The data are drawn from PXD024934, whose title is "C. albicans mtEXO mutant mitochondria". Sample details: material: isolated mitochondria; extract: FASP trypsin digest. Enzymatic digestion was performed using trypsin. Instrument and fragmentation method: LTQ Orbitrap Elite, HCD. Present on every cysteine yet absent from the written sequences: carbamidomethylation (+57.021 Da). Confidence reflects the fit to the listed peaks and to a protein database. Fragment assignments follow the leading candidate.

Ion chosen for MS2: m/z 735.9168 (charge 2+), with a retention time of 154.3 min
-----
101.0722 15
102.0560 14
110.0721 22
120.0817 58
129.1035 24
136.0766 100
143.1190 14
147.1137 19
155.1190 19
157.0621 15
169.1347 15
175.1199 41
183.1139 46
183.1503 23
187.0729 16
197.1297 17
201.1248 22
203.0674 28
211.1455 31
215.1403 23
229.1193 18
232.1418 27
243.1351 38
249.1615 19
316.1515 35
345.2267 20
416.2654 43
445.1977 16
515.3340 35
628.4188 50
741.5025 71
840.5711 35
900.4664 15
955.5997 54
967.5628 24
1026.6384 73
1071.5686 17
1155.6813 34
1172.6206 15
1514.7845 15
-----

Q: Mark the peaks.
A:
| m/z | ion |
|---|---|
| 102.06 | E immonium |
| 175.12 | y1 |
| 187.07 | int AD |
| 201.12 | int DL-CO |
| 203.07 | b2 |
| 215.14 | int LE-CO |
| 229.12 | int DL |
| 232.14 | y2 |
| 243.14 | int LE |
| 316.15 | b3 |
| 345.23 | y3 |
| 416.27 | y4 |
| 445.20 | b4 |
| 515.33 | y5 |
| 628.42 | y6 |
| 741.50 | y7 |
| 840.57 | y8 |
| 955.60 | y9 |
| 1026.64 | y10 |
| 1155.68 | y11 |

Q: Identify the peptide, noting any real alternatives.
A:
1. SDLEADVLLVAIGR, 99%

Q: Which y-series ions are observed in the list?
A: y1, y2, y3, y4, y5, y6, y7, y8, y9, y10 and y11.

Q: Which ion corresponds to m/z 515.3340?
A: The peak at m/z 515.3340 is the ion y5, which here means the last 5 residues (VAIGR), charge 1+.